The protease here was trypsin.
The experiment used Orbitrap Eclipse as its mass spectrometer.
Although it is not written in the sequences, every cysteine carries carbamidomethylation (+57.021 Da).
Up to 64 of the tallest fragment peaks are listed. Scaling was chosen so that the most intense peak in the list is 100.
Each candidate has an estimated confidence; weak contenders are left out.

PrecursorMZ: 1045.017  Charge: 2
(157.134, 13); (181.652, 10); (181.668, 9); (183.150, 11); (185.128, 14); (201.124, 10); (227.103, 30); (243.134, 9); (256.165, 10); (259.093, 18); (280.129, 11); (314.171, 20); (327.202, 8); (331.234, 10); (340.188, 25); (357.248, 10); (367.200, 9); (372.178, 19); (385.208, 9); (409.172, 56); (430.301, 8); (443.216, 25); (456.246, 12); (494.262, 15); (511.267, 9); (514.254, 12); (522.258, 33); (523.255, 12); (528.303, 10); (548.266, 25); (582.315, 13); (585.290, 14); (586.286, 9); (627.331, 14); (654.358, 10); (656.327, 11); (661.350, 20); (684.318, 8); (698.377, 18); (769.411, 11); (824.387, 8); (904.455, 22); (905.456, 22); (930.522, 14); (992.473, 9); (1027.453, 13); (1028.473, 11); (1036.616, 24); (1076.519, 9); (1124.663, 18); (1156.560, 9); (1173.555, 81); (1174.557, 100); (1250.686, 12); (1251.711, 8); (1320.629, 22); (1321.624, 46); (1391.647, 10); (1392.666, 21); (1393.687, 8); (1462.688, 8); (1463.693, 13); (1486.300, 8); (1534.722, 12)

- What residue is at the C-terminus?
  K = lysine.

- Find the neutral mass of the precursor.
  Taking the proton mass 1.00728 off the m/z and then multiplying by 2 gives 2088.019 Da.

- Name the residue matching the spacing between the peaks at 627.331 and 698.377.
  Subtraction gives 71.046, which matches the residue mass of alanine (A) (71.037).

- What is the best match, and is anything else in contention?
  1. ALEELAAAFPGDGWLGSAADK (99%)

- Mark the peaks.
  y6+ = 548.266 | y7+ = 661.350 | y9+ = 904.455 | y11+ = 1076.519 | y12+ = 1173.555 | y13+ = 1320.629 | y14+ = 1391.647 | y15+ = 1462.688 | b2+ = 185.128 | b3+ = 314.171 | b4+ = 443.216 | b6+ = 627.331 | b7+ = 698.377 | b8+ = 769.411 | a2+ = 157.134 | internal-LAA = 256.165 | internal-LAAA = 327.202 | internal-LEE = 372.178 | internal-ELAA = 385.208 | y9+ 13C = 905.456 | y12+ 13C = 1174.557 | y15+ 13C = 1463.693

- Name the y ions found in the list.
  y6, y7, y9, y11, y12, y13, y14 and y15.

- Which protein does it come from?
  ESX-1 secretion-associated protein EspA (espA, P9WJE1), residues 42 to 62.